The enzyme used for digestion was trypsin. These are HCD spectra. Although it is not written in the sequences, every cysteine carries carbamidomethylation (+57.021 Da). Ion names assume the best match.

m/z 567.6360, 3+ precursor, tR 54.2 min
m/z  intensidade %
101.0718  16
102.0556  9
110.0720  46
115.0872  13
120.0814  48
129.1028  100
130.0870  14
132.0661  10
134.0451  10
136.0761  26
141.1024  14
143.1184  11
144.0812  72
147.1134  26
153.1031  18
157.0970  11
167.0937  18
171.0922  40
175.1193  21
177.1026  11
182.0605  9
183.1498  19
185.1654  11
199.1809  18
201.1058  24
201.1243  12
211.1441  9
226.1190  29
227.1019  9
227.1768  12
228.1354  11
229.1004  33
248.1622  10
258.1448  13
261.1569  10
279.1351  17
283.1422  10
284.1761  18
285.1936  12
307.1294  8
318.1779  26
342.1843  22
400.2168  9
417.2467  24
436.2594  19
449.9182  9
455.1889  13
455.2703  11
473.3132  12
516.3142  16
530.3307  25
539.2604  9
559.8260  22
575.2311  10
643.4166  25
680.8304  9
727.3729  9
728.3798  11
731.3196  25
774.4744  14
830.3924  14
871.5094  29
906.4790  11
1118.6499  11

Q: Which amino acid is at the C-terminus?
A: K, that is, lysine.

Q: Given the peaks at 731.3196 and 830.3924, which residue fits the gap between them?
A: The residue mass of valine (V) is 99.0684, which matches the gap of 99.0728.

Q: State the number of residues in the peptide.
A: The peptide is 15 residues long.

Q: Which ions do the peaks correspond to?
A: 129.1028 -> y1-H2O; 871.5094 -> y8; 318.1779 -> y3; 147.1134 -> y1; 731.3196 -> b6; 530.3307 -> y5; 643.4166 -> y6; 417.2467 -> y4; 342.1843 -> int(PMI); 436.2594 -> y8++; 130.0870 -> y1-NH3; 830.3924 -> b7; 115.0872 -> a1; 455.2703 -> int(PMIL); 261.1569 -> y2; 102.0556 -> imm E; 400.2168 -> y4-NH3

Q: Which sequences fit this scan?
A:
- [Carbamyl]-VKDTEDVPMILVGNK 0.99